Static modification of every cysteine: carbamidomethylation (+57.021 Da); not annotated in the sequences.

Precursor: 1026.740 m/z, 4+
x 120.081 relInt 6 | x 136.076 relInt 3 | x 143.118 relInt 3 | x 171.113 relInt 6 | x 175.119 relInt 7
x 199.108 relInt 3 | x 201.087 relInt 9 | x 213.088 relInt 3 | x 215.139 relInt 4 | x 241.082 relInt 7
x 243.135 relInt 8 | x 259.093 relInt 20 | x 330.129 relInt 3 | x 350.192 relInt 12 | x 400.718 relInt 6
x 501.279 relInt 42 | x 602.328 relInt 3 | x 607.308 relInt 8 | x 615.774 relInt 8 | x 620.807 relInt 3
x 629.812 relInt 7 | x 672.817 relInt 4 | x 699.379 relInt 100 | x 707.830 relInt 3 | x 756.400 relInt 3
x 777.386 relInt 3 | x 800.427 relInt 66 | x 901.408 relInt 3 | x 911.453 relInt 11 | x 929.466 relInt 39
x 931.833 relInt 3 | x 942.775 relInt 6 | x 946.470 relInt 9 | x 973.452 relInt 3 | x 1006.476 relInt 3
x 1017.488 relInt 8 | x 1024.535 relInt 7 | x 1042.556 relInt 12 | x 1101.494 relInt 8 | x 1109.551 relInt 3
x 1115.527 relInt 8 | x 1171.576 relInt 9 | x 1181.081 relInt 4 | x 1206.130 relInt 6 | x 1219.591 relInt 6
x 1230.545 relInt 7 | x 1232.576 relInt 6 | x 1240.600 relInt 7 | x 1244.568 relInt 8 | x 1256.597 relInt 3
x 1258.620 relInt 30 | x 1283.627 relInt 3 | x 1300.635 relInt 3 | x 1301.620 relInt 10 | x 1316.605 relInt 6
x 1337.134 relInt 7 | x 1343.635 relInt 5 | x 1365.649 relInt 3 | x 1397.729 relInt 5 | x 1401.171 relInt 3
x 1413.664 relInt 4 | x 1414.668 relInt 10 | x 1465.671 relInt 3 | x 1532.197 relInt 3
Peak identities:
- 120.081: immonium F
- 143.118: a2
- 171.113: b2
- 175.119: y1
- 199.108: int(PT)
- 201.087: int(AE)
- 215.139: int(TL)
- 241.082: int(EE-H2O)
- 243.135: int(EL)
- 259.093: int(EE)
- 330.129: int(AEE)
- 350.192: y6++
- 400.718: y7++
- 501.279: y4
- 602.328: y5
- 607.308: int(PPPSLD)
- 629.812: b12-H2O++
- 699.379: y6
- 800.427: y7
- 911.453: y8-H2O
- 929.466: y8
- 946.470: b9-H2O
- 1024.535: y9-H2O
- 1042.556: y9
- 1258.620: b12-H2O
- 1283.627: y11-NH3
- 1300.635: y11
- 1365.649: y24++
Top hit: LGCQTLGPHNPTPPPSLDMFAEELAEEELETPTPTQR at M+1, probability 90%
Mods: only the fixed ones; Calculated mass: 4101.9300 Da; Backbone bonds with an ion: 10 of 36; Source protein: CD2 antigen cytoplasmic tail-binding protein 2 (CD2BP2, O95400); Position in protein: 232-268; Taxon: Homo sapiens; Neutral mass: 4102.931 Da (M+1 peak)

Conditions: Source species: Homo sapiens. Ion dissociation was performed by HCD.